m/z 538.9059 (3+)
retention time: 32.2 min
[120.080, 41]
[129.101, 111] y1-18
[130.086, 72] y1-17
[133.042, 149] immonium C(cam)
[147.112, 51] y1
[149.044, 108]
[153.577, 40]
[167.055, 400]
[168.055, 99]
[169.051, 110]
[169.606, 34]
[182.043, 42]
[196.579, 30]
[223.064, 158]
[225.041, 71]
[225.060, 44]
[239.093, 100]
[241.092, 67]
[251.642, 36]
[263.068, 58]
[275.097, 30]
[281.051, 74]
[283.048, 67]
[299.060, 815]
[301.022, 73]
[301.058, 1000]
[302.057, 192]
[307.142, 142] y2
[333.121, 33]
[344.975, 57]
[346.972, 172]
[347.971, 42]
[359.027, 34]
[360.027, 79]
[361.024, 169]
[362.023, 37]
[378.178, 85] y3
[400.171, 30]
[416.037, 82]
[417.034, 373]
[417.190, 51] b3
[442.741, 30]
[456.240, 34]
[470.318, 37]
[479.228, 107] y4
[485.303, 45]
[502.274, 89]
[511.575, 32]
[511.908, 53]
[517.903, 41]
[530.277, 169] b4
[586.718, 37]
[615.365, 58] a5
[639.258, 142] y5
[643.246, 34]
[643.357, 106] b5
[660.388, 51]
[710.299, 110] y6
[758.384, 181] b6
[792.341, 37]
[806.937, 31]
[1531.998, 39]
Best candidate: MREIIDM(+15.99)AC(+57.02)TAC(+57.02)K, 0.99
Modified residues: oxidation on M7, carbamidomethylation on C9 and carbamidomethylation on C12
Chemical formula: C63H111N19O22S4
Cleavages seen: 10 of 12
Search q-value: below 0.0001
Protein's organism: Nitrospira moscoviensis
Residues whose order the peaks leave open: M1-E3

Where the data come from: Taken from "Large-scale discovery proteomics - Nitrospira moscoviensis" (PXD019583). Sample from Nitrospira moscoviensis. Cleaved with trypsin. Which instrument? Q Exactive.